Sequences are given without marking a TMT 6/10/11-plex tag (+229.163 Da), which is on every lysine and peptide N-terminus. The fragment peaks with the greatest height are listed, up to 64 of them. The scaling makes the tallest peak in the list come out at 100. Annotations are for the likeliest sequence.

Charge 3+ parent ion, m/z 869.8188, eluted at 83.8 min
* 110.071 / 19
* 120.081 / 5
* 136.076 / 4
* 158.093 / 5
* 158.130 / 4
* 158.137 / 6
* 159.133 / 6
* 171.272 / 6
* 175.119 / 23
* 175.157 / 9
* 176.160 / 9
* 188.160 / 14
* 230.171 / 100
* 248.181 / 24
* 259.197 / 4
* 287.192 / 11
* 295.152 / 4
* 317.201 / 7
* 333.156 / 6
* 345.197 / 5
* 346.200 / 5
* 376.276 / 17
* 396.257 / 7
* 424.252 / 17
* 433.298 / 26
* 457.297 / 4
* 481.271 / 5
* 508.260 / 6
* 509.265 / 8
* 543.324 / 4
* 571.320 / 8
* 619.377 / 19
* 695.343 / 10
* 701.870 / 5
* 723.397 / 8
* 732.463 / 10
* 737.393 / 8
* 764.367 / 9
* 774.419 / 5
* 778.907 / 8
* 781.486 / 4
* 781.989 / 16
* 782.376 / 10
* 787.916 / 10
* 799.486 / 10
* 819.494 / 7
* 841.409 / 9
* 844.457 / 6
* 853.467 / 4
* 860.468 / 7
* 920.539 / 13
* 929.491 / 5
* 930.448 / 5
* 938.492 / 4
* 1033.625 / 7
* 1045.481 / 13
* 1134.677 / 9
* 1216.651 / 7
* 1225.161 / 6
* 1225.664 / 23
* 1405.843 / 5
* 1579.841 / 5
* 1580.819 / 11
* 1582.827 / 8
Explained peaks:
ion	m/z
y1+ +K	376.276
y2+ +G	433.298
y3+ +W	619.377
y4+ +L	732.463
y5+ +S	819.494
y6+ +T	920.539
y7+ +I	1033.625
y8+ +T	1134.677
y10++ +KA	781.989
y16+++	774.419
b1+ +G	287.192
b2+ +H	424.252
b3+ +F	571.320
b6+ +TEE	930.448
b7+ +D	1045.481
b8++ +K	701.870
b9++ +A	737.393
b10++ +T	787.916
b11++ +I	844.457
b13++ +TS	938.492
b10-H2O++	778.907
b13-H2O++	929.491
a1+	259.197
a2+	396.257
a3+	543.324
imm(H)	110.071
imm(F)	120.081
cleaved tag	230.171
Interpretation: GHFTEEDKATITSLWGK [very high, 99%]
Formula: C110[13C]12H190N25[15N]3O34 | Precursor mass error: +1.3 ppm | Intensity explained: 55% | Cleavages seen: 14 of 16 | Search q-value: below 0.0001 | Measured neutral mass: 2606.435 Da

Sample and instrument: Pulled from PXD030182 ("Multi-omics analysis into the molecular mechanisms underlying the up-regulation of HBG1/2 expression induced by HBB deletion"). Source organism: Homo sapiens. The sample: strain: HUDEP2; material: cells; mixed conditions: wild type and HBB knockout. The protease used was trypsin. Instrument: LTQ Orbitrap; fragmentation: HCD.